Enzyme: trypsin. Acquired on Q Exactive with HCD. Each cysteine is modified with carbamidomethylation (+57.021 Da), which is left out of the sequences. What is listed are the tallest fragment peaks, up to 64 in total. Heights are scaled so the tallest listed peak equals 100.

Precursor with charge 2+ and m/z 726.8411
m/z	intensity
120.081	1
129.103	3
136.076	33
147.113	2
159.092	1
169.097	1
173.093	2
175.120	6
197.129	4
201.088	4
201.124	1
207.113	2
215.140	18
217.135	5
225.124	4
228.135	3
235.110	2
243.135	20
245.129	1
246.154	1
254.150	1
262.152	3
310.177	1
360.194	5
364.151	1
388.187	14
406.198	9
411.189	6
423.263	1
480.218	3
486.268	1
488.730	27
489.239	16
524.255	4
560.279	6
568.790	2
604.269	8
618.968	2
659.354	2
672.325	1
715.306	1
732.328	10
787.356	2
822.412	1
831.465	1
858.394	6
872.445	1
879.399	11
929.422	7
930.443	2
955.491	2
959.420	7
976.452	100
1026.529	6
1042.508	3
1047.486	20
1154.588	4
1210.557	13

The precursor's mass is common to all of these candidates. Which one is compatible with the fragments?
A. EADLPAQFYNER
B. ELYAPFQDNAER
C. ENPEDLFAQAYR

Answer: B

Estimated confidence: 99%
Fragment annotation: 976.452 y8, 136.076 imm Y, 488.730 y8++, 243.135 b2, 1047.486 y9, 215.140 a2, 489.239 y4, 388.187 b3-H2O, 1210.557 y10, 879.399 y7, 732.328 y6, 406.198 b3, 604.269 y5, 959.420 y8-NH3, 175.120 y1, 217.135 int PF-CO, 201.088 int AE, 225.124 b2-H2O, 480.218 y8-NH3++, 207.113 int YA-CO, 173.093 int AE-CO, 235.110 int YA, 715.306 y6-NH3, 245.129 int PF, 169.097 int AP, 120.081 imm F